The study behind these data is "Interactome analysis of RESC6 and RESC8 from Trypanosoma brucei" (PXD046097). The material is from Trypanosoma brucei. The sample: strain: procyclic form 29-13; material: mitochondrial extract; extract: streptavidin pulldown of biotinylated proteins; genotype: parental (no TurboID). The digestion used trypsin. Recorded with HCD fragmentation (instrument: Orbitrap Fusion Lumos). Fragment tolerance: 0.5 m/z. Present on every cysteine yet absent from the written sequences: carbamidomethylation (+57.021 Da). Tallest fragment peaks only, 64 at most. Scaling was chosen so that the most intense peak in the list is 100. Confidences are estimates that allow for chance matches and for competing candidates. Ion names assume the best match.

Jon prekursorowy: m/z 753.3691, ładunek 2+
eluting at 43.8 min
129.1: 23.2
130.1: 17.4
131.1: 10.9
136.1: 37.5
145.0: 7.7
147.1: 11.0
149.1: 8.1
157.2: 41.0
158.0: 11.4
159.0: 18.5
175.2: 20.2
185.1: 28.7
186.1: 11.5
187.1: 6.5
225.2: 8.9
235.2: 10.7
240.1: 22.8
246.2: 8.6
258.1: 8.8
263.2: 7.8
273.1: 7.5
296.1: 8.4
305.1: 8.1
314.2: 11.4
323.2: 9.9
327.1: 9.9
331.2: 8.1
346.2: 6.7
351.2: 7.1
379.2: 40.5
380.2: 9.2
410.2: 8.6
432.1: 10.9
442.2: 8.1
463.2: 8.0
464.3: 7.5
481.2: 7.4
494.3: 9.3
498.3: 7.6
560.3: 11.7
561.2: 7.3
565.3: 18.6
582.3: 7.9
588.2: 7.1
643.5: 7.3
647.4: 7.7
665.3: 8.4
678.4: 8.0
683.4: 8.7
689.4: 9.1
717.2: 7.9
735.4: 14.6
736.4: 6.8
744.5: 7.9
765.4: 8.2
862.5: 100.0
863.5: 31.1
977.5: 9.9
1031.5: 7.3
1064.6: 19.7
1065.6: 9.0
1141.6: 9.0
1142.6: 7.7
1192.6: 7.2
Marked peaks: 175.2 y1, 379.2 y3, 494.3 y4, 565.3 y5, 678.4 y6, 765.4 y7, 862.5 y8, 977.5 y9, 1064.6 y10, 1192.6 y11, 185.1 b2, 314.2 b3, 442.2 b4, 305.1 y2-NH3, 296.1 b3-H2O, 157.2 a2 or y1-H2O, 744.5 precursor-H2O 2+, 380.2 y3 isotope, 863.5 y8 isotope, 1065.6 y10 isotope
Rank 1: AIEQSDPSIADGFR (99%)
Mods: none | Chemical formula: C64H100N18O24 | Monoisotopic mass: 1504.7158 Da | Source protein: Spindle assembly abnormal protein 6 N-terminal domain-containing protein (Tb10.6k15.2630, Q38AH2) | Position in protein: 46-59 | Protein's organism: Trypanosoma brucei | Order taken from the database: A1-I2, G12-F13